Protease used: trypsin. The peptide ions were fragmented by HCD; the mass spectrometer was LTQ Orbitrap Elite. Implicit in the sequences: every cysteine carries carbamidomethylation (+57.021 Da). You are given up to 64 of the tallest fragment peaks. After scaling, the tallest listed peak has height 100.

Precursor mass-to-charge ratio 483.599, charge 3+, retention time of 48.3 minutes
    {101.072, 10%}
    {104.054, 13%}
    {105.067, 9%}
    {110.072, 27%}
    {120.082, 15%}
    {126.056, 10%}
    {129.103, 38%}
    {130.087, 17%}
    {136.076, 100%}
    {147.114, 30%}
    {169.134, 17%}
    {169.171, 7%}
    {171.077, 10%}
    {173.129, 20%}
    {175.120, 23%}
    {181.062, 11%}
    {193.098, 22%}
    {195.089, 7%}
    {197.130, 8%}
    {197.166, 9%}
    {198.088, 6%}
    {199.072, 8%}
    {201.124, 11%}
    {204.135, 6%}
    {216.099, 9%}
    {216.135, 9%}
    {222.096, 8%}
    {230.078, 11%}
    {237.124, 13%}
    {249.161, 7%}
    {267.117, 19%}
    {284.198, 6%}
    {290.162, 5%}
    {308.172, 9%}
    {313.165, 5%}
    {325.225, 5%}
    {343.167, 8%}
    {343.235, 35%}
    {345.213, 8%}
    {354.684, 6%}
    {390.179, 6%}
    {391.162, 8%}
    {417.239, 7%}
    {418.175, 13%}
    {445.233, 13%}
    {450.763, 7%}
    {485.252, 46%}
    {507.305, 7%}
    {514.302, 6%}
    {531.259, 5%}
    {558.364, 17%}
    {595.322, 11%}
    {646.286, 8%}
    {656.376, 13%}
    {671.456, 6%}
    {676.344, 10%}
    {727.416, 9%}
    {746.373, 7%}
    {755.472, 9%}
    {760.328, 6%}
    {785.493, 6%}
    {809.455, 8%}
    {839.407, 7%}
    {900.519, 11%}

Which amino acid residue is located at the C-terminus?
Lysine, symbol K.

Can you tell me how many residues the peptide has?
Residue count: 13.

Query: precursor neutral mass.
Subtract 1.00728 from the m/z and multiply the result by 3: 1447.775 Da.

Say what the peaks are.
147.114: y1 +K; 343.235: y3 +PV; 558.364: y5 +SK; 785.493: y7 +NL; 900.519: y8 +D; 450.763: y8^2+; 507.305: y9^2+ +I; 216.099: b2 +QS; 129.103: y1-H2O; 130.087: y1-NH3; 325.225: y3-H2O; 198.088: b2-H2O; 199.072: b2-NH3; 418.175: b4-H2O; 531.259: b5-H2O; 646.286: b6-H2O; 760.328: b7-H2O; 101.072: a1; 136.076: imm. Y

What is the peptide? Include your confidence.
  QSGYIDNLSKPVK (0.99)